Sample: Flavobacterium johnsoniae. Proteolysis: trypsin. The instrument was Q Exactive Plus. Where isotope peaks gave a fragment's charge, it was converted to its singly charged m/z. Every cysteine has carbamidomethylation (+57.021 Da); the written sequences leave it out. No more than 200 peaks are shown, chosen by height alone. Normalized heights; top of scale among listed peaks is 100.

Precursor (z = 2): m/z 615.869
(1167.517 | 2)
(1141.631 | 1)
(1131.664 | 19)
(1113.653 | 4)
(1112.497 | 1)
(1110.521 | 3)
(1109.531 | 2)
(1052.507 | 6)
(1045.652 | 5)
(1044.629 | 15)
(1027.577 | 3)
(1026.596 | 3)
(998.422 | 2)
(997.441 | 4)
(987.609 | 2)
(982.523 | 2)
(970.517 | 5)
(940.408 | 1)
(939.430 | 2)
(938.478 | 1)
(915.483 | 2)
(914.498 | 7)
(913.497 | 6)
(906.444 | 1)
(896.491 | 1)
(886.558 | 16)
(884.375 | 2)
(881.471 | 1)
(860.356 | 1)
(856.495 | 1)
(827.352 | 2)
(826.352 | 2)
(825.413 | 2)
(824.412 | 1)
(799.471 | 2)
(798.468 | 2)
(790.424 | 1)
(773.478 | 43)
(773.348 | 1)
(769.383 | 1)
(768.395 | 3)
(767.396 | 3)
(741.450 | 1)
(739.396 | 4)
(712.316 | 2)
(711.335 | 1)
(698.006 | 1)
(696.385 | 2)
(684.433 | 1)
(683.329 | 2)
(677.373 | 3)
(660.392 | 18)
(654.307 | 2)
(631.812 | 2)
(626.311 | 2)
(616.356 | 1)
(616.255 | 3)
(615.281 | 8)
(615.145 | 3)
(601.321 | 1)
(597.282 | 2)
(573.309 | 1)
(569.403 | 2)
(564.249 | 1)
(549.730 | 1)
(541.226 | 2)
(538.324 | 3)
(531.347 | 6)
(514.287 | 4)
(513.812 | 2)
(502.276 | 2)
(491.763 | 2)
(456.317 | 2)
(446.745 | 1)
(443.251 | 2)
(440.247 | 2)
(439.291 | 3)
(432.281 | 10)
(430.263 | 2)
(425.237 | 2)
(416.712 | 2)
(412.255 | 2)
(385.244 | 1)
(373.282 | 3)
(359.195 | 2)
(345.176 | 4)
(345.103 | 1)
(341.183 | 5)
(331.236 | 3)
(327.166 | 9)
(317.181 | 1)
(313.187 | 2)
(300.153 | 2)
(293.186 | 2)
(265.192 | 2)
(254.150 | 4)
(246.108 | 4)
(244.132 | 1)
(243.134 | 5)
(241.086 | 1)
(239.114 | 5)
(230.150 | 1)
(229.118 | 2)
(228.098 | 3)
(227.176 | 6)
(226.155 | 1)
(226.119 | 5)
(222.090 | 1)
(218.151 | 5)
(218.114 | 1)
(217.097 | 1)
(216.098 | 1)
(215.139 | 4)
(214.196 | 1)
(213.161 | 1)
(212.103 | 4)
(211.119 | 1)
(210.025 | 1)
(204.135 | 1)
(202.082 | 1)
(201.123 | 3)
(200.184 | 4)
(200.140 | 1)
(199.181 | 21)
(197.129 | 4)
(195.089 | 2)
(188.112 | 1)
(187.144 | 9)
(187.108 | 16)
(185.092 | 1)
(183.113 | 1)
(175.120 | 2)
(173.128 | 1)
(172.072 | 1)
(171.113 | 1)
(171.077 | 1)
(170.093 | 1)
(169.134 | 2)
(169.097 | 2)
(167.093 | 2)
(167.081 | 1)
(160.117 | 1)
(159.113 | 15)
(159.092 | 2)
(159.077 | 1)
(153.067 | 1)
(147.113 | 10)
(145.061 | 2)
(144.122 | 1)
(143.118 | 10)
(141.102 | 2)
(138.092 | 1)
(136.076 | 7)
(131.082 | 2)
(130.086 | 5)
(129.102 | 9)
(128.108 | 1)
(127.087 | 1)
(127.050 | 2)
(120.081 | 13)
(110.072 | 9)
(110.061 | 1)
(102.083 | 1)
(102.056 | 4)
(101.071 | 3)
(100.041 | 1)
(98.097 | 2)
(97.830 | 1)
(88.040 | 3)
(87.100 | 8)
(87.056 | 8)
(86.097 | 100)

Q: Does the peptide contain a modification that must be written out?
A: No reportable modification.

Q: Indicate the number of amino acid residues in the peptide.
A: The peptide is 12 residues long.

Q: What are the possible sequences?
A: VSGTILEVTLAK, 0.99

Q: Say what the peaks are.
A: 86.10 imm(L/I) | 87.10 imm(L/I) M+1 | 102.06 imm(E) | 127.05 internal SG-H2O | 129.10 y1-H2O | 130.09 y1-NH3 | 131.08 internal GT-CO | 145.06 internal SG | 147.11 y1 | 159.08 internal GT | 159.11 a2 | 160.12 a2 M+1 | 169.10 b2-H2O | 187.11 b2 | 187.14 internal TI-CO | 188.11 b2 M+1 | 197.13 internal TI-H2O | 199.18 internal IL-CO | 200.14 y2-H2O | 200.18 internal IL-CO M+1 | 201.12 y2-NH3 | 215.14 internal TI | 218.15 y2 | 226.12 b3-H2O | 227.18 internal IL | 228.10 internal SGT-H2O | 229.12 internal EV | 243.13 internal LE | 244.13 b3 | 246.11 internal SGT | 317.18 a4 | 327.17 b4-H2O | 331.24 y3 | 345.18 b4 | 359.20 internal SGTI | 385.24 internal GTIL | 432.28 y4 | 440.25 b5-H2O | 443.25 internal LEVT | 513.81 y10-H2O++ | 531.35 y5 | 660.39 y6 | 773.48 y7 | 886.56 y8 | 987.61 y9 | 1044.63 y10 | 1113.65 y11-H2O | 1131.66 y11

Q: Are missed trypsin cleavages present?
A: No missed cleavages.

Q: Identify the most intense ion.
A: m/z 86.097 = imm(L/I); the immonium ion of leucine or isoleucine.

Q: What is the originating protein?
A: Peptidase family M1 (SAMN05444388_101750, A0A1M5H924), residues 150 to 161 (shared; other genes: 1).

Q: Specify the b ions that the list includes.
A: b2, b3 and b4.